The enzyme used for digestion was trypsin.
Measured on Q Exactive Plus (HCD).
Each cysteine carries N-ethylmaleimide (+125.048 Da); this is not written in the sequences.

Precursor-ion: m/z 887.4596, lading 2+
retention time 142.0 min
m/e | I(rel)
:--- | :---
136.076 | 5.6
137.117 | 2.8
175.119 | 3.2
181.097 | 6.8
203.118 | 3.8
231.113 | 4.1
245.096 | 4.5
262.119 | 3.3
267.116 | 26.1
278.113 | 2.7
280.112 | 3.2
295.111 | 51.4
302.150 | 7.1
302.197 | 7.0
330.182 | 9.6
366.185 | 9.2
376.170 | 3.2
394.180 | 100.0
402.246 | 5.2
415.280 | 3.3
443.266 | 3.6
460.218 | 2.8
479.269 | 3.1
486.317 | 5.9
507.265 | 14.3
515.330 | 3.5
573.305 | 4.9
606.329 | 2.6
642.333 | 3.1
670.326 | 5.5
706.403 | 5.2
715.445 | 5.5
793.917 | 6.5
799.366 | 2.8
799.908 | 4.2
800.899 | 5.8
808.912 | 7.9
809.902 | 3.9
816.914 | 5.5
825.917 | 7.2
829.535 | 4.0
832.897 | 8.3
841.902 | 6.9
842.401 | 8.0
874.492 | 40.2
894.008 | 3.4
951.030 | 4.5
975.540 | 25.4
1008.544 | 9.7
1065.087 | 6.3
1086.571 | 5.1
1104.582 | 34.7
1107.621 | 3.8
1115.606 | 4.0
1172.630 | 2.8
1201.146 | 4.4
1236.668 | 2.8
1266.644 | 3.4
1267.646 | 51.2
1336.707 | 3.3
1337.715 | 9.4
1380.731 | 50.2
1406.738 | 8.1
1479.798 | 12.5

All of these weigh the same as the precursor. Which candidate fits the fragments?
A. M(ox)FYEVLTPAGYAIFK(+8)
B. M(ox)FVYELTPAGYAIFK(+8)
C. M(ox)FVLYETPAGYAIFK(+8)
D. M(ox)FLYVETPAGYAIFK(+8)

Answer: C (M(ox)FVLYETPAGYAIFK(+8)).

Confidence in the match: 99%
Interpreted peaks:
b3+	394.180
b2+	295.111
y11+	1267.646
y12+	1380.731
y8+	874.492
y10+	1104.582
a2+	267.116
y9+	975.540
b4+	507.265
y13+	1479.798
b3-CH4SO+	330.182
a3+	366.185
y2+	302.197
y4+	486.317
imm Y	136.076
b5+	670.326
y6+	706.403
y10-H2O+	1086.571
internal PAGYAI	573.305
b2-CH4SO+	231.113
b4-CH4SO+	443.266
y3+	415.280
b3-H2O+	376.170
a5+	642.333
y9-H2O++	479.269
internal PAGYA	460.218
b6+	799.366
y1-H2O+	137.117
b5-CH4SO+	606.329